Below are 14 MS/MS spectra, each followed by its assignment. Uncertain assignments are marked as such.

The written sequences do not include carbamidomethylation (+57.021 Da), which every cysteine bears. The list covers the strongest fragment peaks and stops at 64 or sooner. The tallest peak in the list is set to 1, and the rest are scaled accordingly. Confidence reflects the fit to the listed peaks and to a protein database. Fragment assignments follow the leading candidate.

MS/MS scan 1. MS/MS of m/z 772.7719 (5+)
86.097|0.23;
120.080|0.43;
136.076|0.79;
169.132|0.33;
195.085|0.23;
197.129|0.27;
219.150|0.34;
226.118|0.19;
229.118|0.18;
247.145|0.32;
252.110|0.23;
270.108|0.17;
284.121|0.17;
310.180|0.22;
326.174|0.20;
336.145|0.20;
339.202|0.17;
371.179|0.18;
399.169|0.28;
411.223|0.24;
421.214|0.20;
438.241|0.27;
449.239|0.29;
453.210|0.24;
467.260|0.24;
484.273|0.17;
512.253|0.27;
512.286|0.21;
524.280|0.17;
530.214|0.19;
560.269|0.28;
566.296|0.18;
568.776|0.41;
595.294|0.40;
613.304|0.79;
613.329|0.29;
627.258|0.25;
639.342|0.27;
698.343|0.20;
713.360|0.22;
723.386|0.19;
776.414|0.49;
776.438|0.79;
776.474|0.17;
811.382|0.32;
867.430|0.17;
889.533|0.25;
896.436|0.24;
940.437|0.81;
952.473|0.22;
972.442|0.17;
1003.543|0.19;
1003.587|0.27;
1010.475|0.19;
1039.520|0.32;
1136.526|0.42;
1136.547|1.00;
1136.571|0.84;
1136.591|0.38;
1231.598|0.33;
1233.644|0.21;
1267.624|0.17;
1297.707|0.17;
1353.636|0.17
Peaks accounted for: y2 (310.180) | y3 (411.223) | y5 (639.342) | y7 (811.382) | y8 (940.437) | y10 (1136.547) | y10²⁺ (568.776) | b2 (195.085) | b3 (252.110) | b5 (512.253) | b6 (613.304) | b9 (896.436) | b11 (1010.475) | b24²⁺ (1231.598) | y10-NH3²⁺ (560.269) | b6-H2O (595.294) | b26-H2O²⁺ (1353.636) | VP internal (197.129) | DI internal (229.118) | GPD internal (270.108) | PDI internal (326.174) | HISD internal (453.210) | PDIFLH internal (723.386) | L/I immonium (86.097) | F immonium (120.080) | Y immonium (136.076)
Possible identities:
- GHGFITPADGGPDIFLHISDVEGEYVPVEGDEVTYK (very likely)
Chemical formula: C175H255N41O58
Precursor error: -0.9 ppm
Bonds covered: 13 of 35
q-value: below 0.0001
Residues the ladder does not order: G1-H2, F4-I5, P7-D9, P12-E24, Y25-V26, P27-V28, G30-D31, E32-V33, Y35-K36

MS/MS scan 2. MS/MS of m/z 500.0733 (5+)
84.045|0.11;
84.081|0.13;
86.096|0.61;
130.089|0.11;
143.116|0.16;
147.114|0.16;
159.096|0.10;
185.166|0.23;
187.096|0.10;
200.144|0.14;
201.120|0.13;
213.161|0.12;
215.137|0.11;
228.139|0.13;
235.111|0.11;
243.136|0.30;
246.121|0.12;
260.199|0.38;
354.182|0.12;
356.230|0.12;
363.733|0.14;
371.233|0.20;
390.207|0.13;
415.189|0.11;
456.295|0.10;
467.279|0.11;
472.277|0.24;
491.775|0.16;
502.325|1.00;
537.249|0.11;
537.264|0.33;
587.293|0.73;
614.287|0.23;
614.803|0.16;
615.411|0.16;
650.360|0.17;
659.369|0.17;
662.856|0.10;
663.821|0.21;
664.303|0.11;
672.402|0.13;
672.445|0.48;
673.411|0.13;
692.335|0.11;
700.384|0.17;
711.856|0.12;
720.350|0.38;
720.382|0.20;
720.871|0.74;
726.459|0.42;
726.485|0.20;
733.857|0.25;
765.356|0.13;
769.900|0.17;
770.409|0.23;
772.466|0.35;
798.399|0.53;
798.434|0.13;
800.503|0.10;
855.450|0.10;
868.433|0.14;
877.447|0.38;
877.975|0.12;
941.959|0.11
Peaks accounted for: y1 (147.114) | y2 (260.199) | y4 (502.325) | y5 (615.411) | y8 (800.503) | b2 (213.161) | b4 (456.295) | b11²⁺ (662.856) | b13²⁺ (769.900) | b14²⁺ (798.399) | b16²⁺ (877.447) | y1-NH3 (130.089) | y3-H2O (371.233) | b12-NH3²⁺ (711.856) | b16-H2O²⁺ (868.433) | a2 (185.166) | E-H2O immonium (84.045) | K-NH3 immonium (84.081) | L/I immonium (86.096) | b13²⁺ isotope (770.409)
Possible identities:
- IVSRPEELREDDVGTGAGLLEIK (near certain)
Chemical formula: C107H182N30O38
Precursor error: +2.8 ppm
Bonds covered: 11 of 22
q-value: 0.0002
Residues the ladder does not order: I1-V2, S3-R4, P5-D11, D12-V13, A17-G18, L20-E21

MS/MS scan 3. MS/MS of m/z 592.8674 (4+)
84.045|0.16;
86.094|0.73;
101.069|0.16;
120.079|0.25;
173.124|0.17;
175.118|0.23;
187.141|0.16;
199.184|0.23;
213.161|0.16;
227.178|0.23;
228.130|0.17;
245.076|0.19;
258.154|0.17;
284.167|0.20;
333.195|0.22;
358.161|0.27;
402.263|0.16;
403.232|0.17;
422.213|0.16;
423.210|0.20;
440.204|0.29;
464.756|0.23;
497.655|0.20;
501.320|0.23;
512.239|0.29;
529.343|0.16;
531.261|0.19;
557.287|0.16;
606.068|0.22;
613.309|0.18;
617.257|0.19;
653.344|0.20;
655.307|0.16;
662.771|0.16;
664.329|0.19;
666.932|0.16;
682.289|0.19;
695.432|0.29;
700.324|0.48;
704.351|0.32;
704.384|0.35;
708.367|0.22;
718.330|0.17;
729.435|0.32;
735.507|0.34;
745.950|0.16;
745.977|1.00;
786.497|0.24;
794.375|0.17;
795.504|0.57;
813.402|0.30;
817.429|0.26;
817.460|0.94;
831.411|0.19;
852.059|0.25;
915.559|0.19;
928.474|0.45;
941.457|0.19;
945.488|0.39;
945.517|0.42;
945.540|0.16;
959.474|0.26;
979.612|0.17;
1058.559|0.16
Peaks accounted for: y1 (175.118) | y11²⁺ (666.932) | y12²⁺ (695.432) | y13²⁺ (745.977) | y13³⁺ (497.655) | y14²⁺ (795.504) | y15²⁺ (852.059) | y16³⁺ (606.068) | y18³⁺ (662.771) | b10 (979.612) | y14-H2O²⁺ (786.497) | b5-H2O (422.213) | a1 (84.045) | L/I immonium (86.094)
Possible identities:
- (pyro)-QLASGLLLVTGPLVLNRVPLRR (very likely)
Chemical formula: C108H190N32O27
Precursor error: -3.1 ppm
Bonds covered: 8 of 21
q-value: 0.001
Residues the ladder does not order: Q1-S4, G5-L6, P12-R21

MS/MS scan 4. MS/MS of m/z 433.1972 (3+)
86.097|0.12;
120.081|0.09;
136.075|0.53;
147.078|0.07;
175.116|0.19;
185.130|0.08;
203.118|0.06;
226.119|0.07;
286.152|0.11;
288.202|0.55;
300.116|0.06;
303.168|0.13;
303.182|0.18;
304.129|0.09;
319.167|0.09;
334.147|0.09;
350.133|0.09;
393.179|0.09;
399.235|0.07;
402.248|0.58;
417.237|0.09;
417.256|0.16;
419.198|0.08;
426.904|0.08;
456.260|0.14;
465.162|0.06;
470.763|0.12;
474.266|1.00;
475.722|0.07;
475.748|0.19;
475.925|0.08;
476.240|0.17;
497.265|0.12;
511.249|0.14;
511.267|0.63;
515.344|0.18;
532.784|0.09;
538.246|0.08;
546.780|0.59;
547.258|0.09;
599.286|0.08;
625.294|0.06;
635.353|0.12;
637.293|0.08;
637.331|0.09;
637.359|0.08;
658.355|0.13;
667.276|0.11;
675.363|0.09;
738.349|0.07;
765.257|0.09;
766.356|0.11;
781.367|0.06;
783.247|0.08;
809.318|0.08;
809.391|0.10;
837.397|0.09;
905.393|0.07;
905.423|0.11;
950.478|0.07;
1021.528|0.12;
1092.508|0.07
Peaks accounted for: y1 (175.116) | y2 (303.182) | y3 (402.248) | y5 (675.363) | y7 (905.423) | b4 (393.179) | b7 (783.247) | y2-NH3 (286.152) | b3-H2O (304.129) | b7-H2O (765.257) | YADD internal (465.162) | L/I immonium (86.097) | Y immonium (136.075)
Possible identities:
- GTYADDCLVQR (near certain)
Chemical formula: C53H84N16O20S
Precursor error: -5.4 ppm
Bonds covered: 6 of 10
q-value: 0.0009
Residues the ladder does not order: G1-A4

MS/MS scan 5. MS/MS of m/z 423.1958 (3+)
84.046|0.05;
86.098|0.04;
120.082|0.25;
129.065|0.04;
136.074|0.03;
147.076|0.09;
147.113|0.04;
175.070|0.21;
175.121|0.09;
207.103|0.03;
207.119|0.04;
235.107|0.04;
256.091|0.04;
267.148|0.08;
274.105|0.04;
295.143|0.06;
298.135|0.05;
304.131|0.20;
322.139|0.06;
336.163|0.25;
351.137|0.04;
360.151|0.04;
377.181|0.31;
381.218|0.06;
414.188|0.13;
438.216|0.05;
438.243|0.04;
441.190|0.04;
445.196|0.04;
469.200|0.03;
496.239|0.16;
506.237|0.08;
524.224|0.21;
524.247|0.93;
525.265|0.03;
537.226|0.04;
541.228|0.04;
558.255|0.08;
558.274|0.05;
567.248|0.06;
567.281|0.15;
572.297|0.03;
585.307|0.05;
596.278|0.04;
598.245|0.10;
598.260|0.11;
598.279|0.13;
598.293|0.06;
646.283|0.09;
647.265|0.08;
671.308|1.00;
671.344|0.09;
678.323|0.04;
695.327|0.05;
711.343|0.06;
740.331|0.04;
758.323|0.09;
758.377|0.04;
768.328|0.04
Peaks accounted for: y1 (147.113) | y3 (381.218) | y4 (496.239) | y5 (567.281) | y6 (695.327) | b4 (445.196) | b3-H2O (298.135) | F immonium (120.082)
Possible identities:
- ESVEQQADSFK (very likely)
Chemical formula: C53H82N14O22
Precursor error: -5.7 ppm
Bonds covered: 6 of 10
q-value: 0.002
Residues the ladder does not order: E1-E4, S9-F10

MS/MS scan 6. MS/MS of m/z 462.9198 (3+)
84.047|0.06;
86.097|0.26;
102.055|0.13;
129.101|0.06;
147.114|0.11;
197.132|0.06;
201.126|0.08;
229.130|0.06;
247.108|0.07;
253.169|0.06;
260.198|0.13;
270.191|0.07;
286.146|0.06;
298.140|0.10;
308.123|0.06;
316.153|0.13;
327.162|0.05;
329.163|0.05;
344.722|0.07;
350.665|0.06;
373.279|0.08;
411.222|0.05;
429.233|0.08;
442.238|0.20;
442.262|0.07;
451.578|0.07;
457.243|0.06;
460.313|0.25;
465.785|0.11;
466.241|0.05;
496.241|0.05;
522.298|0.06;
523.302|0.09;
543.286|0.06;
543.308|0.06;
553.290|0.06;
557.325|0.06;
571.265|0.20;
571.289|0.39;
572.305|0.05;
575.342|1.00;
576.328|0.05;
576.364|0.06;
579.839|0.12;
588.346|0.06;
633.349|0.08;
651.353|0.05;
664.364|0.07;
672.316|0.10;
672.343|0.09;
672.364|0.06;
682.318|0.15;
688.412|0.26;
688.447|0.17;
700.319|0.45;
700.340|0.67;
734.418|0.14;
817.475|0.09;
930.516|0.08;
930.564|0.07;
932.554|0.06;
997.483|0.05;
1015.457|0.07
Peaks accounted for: y1 (147.114) | y12³⁺ (429.233) | b2 (201.126) | b5 (571.289) | b6 (672.343) | y1-H2O (129.101) | b3-NH3 (298.140) | a5 (543.286) | p-NH3³⁺ (457.243)
Possible identities:
- TVNQQTMAAPVVK (toss-up)

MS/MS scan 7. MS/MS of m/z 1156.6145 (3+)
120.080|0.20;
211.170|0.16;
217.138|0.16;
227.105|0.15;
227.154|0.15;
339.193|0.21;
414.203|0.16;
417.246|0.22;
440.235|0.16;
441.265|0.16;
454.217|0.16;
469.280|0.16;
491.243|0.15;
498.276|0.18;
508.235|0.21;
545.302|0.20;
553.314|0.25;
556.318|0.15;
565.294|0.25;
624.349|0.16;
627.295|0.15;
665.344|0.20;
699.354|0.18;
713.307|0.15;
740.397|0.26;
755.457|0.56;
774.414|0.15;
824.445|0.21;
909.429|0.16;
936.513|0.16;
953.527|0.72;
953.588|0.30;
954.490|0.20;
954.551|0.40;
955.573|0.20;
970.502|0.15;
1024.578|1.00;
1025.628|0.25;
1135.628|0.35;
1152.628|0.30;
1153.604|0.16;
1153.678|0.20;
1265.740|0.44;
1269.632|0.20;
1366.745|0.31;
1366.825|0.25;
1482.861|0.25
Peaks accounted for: y3 (417.246) | y6 (740.397) | y8 (970.502) | y11 (1269.632) | y12²⁺ (699.354) | b21²⁺ (1135.628) | F immonium (120.080)
Possible identities:
- VLWAALLVTFLAGCQAKVEQAVETEPEPELR (toss-up)

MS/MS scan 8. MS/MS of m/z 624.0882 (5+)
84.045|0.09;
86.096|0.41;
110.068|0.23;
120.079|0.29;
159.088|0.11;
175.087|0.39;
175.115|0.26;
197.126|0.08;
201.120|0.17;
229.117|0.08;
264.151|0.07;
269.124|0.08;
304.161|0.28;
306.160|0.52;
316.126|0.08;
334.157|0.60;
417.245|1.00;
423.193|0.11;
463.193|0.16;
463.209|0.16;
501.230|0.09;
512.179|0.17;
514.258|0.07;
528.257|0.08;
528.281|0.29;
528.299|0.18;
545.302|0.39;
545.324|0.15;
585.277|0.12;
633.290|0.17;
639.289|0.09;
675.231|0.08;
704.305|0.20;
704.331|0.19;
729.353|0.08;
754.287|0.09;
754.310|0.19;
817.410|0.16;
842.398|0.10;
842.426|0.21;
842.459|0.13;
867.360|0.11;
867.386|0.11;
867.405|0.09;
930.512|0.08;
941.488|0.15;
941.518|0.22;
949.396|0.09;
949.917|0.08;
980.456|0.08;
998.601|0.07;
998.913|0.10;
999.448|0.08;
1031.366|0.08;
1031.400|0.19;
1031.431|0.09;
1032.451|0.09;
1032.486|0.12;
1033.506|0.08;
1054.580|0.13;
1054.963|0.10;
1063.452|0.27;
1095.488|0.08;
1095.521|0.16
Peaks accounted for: y1 (175.115) | y2 (304.161) | y3 (417.245) | y4 (545.302) | y9 (1032.486) | y10²⁺ (585.277) | y19³⁺ (704.331) | b2 (334.157) | b3 (463.193) | b15²⁺ (842.398) | y4-NH3 (528.281) | y4-H2O²⁺ (264.151) | y7-H2O (842.426) | a2 (306.160) | EV internal (229.117) | WE internal (316.126) | E-H2O immonium (84.045) | L/I immonium (86.096) | H immonium (110.068) | F immonium (120.079)
Possible identities:
- FWEVISDEHGIDPTGTYHGDSDLQLER (very likely)
Chemical formula: C137H198N36O48
Precursor error: -3.6 ppm
Bonds covered: 10 of 26
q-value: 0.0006
Residues the ladder does not order: F1-W2, V4-E8, H9-G15, T16-Y17, G19-L23

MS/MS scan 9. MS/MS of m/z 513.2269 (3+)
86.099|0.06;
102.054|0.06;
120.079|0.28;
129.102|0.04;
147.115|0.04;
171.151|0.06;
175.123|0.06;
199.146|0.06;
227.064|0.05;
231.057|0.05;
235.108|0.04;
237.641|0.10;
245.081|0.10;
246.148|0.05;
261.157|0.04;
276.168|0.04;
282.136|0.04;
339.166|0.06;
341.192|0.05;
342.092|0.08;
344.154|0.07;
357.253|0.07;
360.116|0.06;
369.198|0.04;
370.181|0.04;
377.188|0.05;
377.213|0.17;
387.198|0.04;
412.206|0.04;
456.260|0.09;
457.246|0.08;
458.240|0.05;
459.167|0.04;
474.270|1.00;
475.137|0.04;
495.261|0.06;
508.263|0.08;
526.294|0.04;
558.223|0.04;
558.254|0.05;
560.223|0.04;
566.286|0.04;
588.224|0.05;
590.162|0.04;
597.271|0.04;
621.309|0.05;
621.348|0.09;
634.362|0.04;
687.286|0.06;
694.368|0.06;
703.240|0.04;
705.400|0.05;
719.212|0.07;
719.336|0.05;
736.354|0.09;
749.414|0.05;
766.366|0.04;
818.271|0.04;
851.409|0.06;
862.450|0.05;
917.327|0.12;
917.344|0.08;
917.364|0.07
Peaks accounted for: y2 (276.168) | y3 (377.213) | y4 (474.270) | y4²⁺ (237.641) | y6 (736.354) | b2 (199.146) | b6 (687.286) | b8 (917.344) | y4-H2O (456.260) | y4-NH3 (457.246) | y6-NH3 (719.336) | a2 (171.151) | F immonium (120.079)
Possible identities:
- VVEDDEDDFPTTR (near certain)
Chemical formula: C64H96N16O28
Precursor error: +0.6 ppm
Bonds covered: 7 of 12
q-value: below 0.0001
Residues the ladder does not order: E3-E6, T12-R13

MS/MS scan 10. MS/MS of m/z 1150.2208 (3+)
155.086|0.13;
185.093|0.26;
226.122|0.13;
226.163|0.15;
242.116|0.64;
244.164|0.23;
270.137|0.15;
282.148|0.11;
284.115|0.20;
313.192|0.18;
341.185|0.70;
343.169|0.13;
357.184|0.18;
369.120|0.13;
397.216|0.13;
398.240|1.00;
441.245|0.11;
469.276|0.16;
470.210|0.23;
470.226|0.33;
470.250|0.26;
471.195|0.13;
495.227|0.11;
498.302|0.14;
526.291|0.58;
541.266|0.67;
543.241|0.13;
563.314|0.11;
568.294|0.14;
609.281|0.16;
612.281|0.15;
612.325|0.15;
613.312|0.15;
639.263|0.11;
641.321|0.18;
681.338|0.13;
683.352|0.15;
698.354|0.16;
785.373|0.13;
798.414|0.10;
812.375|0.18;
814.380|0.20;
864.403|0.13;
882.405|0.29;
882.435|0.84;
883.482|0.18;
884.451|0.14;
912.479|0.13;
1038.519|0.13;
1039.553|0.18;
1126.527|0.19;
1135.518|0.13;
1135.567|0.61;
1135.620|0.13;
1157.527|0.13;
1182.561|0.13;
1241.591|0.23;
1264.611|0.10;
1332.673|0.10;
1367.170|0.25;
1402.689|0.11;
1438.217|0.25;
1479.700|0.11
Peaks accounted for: y10²⁺ (612.281) | y14²⁺ (812.375) | y20²⁺ (1157.527) | b6 (639.263) | b11 (1135.567) | b11²⁺ (568.294) | b12 (1264.611)
Possible identities:
- LHSEGDQLLAAEHPGRNSIEAHMEAVHADWK (toss-up)

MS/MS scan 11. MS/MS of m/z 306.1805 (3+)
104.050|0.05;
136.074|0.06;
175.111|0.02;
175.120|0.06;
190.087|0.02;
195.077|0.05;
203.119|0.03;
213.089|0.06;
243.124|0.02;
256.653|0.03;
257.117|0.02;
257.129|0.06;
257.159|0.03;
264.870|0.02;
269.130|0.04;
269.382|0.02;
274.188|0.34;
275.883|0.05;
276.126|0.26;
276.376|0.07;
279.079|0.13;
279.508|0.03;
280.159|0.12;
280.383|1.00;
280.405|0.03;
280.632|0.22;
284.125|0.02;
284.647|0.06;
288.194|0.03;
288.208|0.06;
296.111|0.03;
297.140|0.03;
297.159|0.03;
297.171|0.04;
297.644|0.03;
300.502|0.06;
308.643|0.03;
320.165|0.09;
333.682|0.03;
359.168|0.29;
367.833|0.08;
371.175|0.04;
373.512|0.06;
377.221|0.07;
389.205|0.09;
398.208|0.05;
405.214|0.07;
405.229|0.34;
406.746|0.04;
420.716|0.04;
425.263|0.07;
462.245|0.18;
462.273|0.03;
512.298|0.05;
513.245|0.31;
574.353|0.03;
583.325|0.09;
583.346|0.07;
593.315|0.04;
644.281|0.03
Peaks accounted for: y1 (175.120) | y2 (274.188) | y3 (405.229) | y3²⁺ (203.119) | y2-NH3 (257.159) | p-NH3³⁺ (300.502) | M immonium (104.050)
Possible identities:
- DIVALMVR (likely)

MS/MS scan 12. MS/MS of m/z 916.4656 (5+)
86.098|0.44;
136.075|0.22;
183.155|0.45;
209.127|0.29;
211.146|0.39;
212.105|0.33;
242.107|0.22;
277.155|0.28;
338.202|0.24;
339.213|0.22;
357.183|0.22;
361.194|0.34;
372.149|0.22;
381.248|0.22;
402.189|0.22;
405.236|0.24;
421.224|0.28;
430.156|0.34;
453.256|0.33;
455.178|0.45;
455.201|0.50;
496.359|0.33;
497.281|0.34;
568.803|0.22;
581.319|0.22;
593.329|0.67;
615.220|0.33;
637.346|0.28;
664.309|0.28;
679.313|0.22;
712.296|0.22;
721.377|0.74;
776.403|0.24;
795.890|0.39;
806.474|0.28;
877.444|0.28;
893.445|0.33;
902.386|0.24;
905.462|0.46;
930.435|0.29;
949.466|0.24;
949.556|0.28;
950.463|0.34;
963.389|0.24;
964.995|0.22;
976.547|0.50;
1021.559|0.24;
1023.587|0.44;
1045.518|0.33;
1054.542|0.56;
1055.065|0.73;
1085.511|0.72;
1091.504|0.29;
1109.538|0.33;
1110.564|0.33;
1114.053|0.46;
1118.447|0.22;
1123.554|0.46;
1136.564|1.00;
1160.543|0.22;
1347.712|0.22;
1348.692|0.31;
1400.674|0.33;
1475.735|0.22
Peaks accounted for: y6 (877.444) | y10 (1400.674) | y15²⁺ (949.466) | y17²⁺ (1054.542) | b5 (593.329) | b6 (721.377) | b6²⁺ (361.194) | b8²⁺ (453.256) | b9 (976.547) | b10 (1136.564) | b13 (1475.735) | b14²⁺ (795.890) | b17²⁺ (964.995) | b20-H2O²⁺ (1085.511) | b21-H2O²⁺ (1114.053) | L/I immonium (86.098) | Y immonium (136.075)
Possible identities:
- ERGHLQIAACPNQDPLQGTTGLIPLLGIDVWEHAYYLQYK (very likely)
Chemical formula: C208H317N55O60S
Precursor error: -5.4 ppm
Bonds covered: 12 of 39
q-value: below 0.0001
Residues the ladder does not order: E1-L5, I7-A8, P11-Q13, P15-Q17, G18-I23, P24-L25, L26-V30, W31-A34, Y35-K40

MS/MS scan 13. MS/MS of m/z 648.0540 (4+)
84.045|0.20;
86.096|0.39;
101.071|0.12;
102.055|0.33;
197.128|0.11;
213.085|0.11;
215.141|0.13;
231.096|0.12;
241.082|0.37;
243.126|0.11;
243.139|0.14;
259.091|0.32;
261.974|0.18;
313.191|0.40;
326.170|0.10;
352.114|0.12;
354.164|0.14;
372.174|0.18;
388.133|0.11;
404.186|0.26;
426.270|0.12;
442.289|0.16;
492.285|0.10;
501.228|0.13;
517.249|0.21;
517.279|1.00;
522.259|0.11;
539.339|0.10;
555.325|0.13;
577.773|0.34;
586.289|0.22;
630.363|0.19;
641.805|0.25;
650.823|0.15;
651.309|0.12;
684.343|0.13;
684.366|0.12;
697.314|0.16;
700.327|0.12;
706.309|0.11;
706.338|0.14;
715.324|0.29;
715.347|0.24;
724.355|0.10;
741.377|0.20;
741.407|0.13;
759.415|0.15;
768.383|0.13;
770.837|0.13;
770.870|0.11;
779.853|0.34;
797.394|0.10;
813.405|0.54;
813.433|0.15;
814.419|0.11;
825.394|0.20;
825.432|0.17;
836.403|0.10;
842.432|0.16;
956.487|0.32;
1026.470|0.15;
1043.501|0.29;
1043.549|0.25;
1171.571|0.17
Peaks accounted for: none made
Possible identities: none found

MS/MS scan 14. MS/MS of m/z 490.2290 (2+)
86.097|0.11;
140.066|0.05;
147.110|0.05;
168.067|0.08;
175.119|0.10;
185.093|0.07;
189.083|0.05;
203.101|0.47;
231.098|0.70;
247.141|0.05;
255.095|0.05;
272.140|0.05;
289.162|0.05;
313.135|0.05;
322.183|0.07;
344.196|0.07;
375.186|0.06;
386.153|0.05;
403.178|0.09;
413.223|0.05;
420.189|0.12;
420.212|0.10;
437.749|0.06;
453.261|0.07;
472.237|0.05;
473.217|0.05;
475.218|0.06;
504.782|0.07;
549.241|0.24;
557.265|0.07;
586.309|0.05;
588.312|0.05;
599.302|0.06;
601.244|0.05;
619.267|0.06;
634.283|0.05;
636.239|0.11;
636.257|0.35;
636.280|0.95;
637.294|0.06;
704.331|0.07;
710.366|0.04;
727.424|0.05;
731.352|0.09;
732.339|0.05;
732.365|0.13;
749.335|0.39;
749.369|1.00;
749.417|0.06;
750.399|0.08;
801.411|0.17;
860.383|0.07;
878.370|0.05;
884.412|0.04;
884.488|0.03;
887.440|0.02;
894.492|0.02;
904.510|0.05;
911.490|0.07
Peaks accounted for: y1 (175.119) | y2 (289.162) | y4 (549.241) | y5 (636.280) | y6 (749.369) | y6²⁺ (375.186) | b2 (231.098) | y2-NH3 (272.140) | y3-NH3 (403.178) | y6-H2O (731.352) | y6-NH3 (732.339) | y7-H2O (860.383) | a2 (203.101) | L/I immonium (86.097)
Possible identities:
- TEISEMNR (likely)

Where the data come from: Sample source (organism): Homo sapiens. Shotgun proteome profiling of a human induced pluripotent stem cell line using a long monolithic silica C18 column without prefractionation. Replicate injections were measured to build a protein database; no experimental comparison is designed. The enzyme used for digestion was trypsin. Tandem mass spectra were obtained on TripleTOF 5600.